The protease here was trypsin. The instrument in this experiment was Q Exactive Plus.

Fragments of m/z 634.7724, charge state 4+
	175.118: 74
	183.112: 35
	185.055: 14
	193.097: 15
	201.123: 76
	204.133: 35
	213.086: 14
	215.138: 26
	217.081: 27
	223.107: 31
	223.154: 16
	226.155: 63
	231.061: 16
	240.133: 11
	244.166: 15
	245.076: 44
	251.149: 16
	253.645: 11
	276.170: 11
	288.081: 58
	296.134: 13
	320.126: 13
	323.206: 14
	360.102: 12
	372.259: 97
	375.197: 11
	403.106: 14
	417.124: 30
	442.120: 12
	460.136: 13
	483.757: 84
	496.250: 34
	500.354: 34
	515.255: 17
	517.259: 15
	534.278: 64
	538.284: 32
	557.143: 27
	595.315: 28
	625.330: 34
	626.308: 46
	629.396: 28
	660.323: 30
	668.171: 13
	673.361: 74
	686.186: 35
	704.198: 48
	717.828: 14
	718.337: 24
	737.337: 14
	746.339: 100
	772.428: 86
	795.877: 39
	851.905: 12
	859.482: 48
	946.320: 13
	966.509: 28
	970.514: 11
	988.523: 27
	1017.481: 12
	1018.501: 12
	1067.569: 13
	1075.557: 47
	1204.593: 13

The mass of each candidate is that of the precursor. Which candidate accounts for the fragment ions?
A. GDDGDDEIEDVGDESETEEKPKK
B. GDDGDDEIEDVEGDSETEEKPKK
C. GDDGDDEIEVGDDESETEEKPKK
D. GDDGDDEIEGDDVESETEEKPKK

GDDGDDEIEVGDDESETEEKPKK, candidate C.

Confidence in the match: 0.99
Fragment assignments:
mz,ion
746.339,y13++
372.259,y3
288.081,b3
859.482,y7
704.198,b7
1075.557,y9
795.877,y14++
686.186,b7-H2O
500.354,y4
538.284,y9++
417.124,int(GDDE)
660.323,y11++
629.396,y5
988.523,y8
557.143,b6-H2O
718.337,y12++ isotope
717.828,y12++
403.106,int(DDGD)
737.337,y13-H2O++
460.136,b5
1204.593,y10
946.320,b9
442.120,b5-H2O
360.102,int(DDE)
970.514,y8-H2O